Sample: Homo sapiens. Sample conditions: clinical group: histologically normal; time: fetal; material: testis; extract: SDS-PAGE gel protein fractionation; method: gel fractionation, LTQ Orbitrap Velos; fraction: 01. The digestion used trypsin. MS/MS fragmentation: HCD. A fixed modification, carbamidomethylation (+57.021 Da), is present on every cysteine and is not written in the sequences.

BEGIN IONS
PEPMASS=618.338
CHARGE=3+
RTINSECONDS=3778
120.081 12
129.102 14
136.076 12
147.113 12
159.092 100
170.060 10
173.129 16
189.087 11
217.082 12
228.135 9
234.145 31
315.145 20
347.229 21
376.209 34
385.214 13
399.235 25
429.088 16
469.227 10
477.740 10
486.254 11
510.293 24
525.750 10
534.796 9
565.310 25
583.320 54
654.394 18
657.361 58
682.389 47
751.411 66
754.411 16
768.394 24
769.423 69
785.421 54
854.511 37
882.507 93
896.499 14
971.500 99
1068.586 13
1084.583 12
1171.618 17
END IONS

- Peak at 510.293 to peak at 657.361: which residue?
  Peak-to-peak difference 147.068; matches phenylalanine (F), residue mass 147.068.

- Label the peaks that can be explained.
  - y1+, 147.113
- y2+, 234.145
- y3+, 347.229
- y4+, 510.293
- y5+, 657.361
- y6+, 785.421
- y7+, 971.500
- y7++, 486.254
- y8+, 1084.583
- y9+, 1171.618
- b3+, 399.235
- b5+, 583.320
- b6+, 682.389
- b7+, 769.423
- b7++, 385.214
- b8+, 882.507
- b9+, 1068.586
- b9++, 534.796
- y1-H2O+, 129.102
- y6-NH3+, 768.394
- y7-NH3++, 477.740
- b5-H2O+, 565.310
- b7-H2O+, 751.411
- b7-H2O++, 376.209
- a6+, 654.394
- a8+, 854.511
- internal WQ, 315.145
- Imm-F, 120.081
- Imm-Y, 136.076
- Imm-W, 159.092

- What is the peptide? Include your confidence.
  1) RIEPSVSLWQFYLSK (99%)

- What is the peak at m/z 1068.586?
  The peak at m/z 1068.586 belongs to b9+, i.e. the first 9 residues (RIEPSVSLW), charge 1+.

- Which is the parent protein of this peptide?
  3-hydroxy-3-methylglutaryl-coenzyme A reductase (HMGCR, P04035), residues 300 to 314.

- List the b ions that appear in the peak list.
  b3, b5, b6, b7, b8 and b9.